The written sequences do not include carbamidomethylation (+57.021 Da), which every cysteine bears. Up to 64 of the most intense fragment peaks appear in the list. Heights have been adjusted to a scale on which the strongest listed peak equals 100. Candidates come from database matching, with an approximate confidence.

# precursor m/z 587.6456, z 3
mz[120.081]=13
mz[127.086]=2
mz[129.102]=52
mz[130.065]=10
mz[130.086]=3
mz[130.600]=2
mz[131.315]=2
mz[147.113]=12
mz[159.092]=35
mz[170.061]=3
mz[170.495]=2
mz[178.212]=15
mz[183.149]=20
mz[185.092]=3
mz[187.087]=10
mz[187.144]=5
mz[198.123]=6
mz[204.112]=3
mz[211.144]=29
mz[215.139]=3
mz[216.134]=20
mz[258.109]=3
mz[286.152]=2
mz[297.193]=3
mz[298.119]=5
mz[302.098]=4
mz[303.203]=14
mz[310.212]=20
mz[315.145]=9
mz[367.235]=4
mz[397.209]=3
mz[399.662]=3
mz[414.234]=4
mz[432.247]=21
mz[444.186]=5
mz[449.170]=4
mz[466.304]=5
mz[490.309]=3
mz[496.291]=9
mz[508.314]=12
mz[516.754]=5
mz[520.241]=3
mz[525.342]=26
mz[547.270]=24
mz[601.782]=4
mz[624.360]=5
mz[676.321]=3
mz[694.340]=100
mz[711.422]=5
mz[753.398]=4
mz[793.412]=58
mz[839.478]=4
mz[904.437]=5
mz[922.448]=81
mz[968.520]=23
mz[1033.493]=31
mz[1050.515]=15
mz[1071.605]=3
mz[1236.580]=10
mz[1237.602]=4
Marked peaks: y1 +K at 147.113 | y3 +GV at 303.203 | y4 +E at 432.247 | y5 +D at 547.270 | y6 +F at 694.340 | y7 +V at 793.412 | y7(2+) at 397.209 | y8 +E at 922.448 | y9 +Q at 1050.515 | y10 +W at 1236.580 | b2 +SK at 216.134 | b5 +PIV at 525.342 | b6 +W at 711.422 | b7 +Q at 839.478 | b8 +E at 968.520 | y1-H2O at 129.102 | y1-NH3 at 130.086 | y4-H2O at 414.234 | y6-H2O at 676.321 | y8-H2O at 904.437 | y9-NH3 at 1033.493 | y9-H2O(2+) at 516.754 | b2-H2O at 198.123 | b5-NH3 at 508.314 | int PI-CO at 183.149 | int PI at 211.144 | int QE at 258.109 | int DEG at 302.098 | int PIV at 310.212 | int WQ at 315.145 | int WQE at 444.186 | int FDEG at 449.170 | int PIVW at 496.291 | int PIVWQE at 753.398 | imm. F at 120.081 | imm. W at 159.092
Peptide: SKPIVWQEVFDEGVK
Estimated probability: 99%
Modifications: none
Theoretical neutral mass: 1759.9145 Da
Share of listed intensity explained: 87%
Cleavages seen: 10 of 14
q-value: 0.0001
Source protein: Beta-hexosaminidase (LOC113498601, A0A7E5W1I2)
Organism: Trichoplusia ni
Neutral mass: 1759.915 Da
Order not shown by the fragments: S1-K2, P3-V5, G13-V14

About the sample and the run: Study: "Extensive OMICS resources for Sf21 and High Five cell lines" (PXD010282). Organisms in this study: Spodoptera frugiperda and Trichoplusia ni. Experimental condition: strain: High Five; material: cells; extract: tryptic peptides, high pH reversed-phase prefractionated; method: MaxQuant Andromeda peak list, HCD FTMS. The sample was digested using trypsin. The software merged each recognised isotope cluster into one peak at charge 1.